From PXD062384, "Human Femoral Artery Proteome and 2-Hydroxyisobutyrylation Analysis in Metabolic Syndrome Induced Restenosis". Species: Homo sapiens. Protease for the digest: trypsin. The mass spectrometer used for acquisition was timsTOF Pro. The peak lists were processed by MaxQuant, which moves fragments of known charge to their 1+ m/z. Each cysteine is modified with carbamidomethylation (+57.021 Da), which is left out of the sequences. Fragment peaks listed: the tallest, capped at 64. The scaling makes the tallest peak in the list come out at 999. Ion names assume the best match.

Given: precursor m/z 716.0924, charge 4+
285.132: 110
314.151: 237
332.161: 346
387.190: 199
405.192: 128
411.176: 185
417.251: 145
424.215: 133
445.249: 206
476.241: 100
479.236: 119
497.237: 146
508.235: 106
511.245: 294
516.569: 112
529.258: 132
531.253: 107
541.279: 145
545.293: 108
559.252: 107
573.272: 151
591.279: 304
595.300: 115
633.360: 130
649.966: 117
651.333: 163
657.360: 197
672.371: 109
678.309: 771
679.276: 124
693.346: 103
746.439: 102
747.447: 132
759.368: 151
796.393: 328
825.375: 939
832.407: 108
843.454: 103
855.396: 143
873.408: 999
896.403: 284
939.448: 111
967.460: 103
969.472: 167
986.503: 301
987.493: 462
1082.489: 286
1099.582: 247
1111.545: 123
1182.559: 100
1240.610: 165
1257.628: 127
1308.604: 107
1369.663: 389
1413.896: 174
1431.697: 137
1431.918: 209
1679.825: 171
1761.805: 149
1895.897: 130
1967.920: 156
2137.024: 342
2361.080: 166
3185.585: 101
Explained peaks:
y3 +EEK 405.19
y4 +W 591.28
y5 +S 678.31
y6 +F 825.38
y7 +A 896.40
y8 +A 967.46
y9 +D 1082.49
b3 +HSW 411.18
b4 +P 508.24
b8++ 479.24
b10 +WP 1240.61
y3-H2O 387.19
y4-H2O 573.27
b8-H2O 939.45
b14-H2O++ 796.39
b15-NH3++ 832.41
Candidate peptides: {"HSWPIAHQWPQGPSAVDAAFSWEEK": "very likely"}
Mods: none
Formula: C133H181N35O37
Theoretical neutral mass: 2860.3358 Da
Explained intensity: 33%
Bonds covered: 11 of 24
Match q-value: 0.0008
Organism: Homo sapiens
Measured neutral mass: 2860.340 Da
Order not fixed by the main ion series: H1-W3, I5-Q8, W9-P10, Q11-V16, E23-K25